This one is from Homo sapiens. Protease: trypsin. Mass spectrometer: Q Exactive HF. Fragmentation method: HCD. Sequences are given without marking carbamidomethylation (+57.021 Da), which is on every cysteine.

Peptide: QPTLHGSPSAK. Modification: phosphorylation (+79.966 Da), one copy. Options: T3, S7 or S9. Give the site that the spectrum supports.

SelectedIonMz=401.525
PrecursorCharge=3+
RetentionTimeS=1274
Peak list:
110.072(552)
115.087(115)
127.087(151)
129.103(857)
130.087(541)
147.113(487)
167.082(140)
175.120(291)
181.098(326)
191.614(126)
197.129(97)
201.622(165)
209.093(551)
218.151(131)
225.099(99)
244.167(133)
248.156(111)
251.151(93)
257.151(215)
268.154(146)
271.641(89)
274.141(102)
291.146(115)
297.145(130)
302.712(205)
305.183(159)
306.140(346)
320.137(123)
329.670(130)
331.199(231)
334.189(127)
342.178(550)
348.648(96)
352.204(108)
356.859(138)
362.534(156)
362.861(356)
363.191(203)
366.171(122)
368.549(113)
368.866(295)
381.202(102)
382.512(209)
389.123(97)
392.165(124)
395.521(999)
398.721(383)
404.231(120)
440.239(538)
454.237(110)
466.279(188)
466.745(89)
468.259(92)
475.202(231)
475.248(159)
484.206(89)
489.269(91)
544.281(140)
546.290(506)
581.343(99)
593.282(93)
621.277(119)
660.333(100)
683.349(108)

The answer is T3, corresponding to QPT(+79.97)LHGSPSAK. The fragment evidence, y7^2 at 342.178, y8^2 at 398.721 and y6 at 546.290, agrees with T3 but not with S7. It is T3, and not S9, that fits y7^2 at 342.178, y8^2 at 398.721 and y6 at 546.290.

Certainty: very high
Matched peaks: y1 147.113, y2 218.151, y3 305.183, y4^2 201.622, y5 489.269, y6 546.290, y7 683.349, y7^2 342.178, y8^2 398.721, y1-18 129.103, y1-17 130.087, y9-98^2 440.239, b2-17 209.093, b3-18 389.123, b5-18^2 320.137, b6-18^2 348.648, b7-18^2 392.165, b9-18^2 484.206, p-98^3 368.866, p-18^3 395.521, LH internal 251.151, imm H 110.072